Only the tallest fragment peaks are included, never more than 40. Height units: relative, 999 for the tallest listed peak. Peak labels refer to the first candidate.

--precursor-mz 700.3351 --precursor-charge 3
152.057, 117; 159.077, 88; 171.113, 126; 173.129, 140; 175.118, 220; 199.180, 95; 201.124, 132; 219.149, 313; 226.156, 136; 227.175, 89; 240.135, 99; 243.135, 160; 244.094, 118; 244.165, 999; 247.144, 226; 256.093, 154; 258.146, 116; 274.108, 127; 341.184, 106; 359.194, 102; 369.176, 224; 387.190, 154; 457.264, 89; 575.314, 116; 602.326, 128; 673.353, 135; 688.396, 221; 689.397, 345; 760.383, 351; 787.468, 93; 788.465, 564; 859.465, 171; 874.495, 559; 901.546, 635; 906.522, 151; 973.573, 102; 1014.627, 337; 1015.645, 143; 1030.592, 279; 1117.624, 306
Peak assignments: y2 +PK 244.165, y6 602.326, y7 +A 673.353, y8 +S 760.383, y9 +V 859.465, y2-H2O 226.156, internal AVS-H2O 240.135, internal AVS 258.146
Proposed peptide: GGYSDFTVVDQAVSAAASEPK (0.90)
Modified residues: none
Elemental formula: C91H139N23O34
Precursor error: -1.0 ppm
Share of listed intensity explained: 24%
Bonds covered: 5 of 20
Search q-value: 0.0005
Neutral mass: 2097.983 Da
Further peaks fit a co-eluting peptide: LGLSGVSVIAETVR [z=2] - b2 171.113, y1 175.118, y5 575.314, y6 688.396, y7 787.468, y8 874.495, y9 973.573, y10 1030.592, y11 1117.624

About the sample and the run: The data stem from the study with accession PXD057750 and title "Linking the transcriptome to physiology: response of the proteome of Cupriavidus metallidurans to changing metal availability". The analysed material came from Cupriavidus metallidurans CH34. The sample: medium: Tris-buffered mineral salt medium with sodium gluconate. The proteins were cleaved with trypsin. Fragment spectra were generated by HCD and measured on Orbitrap Exploris 480.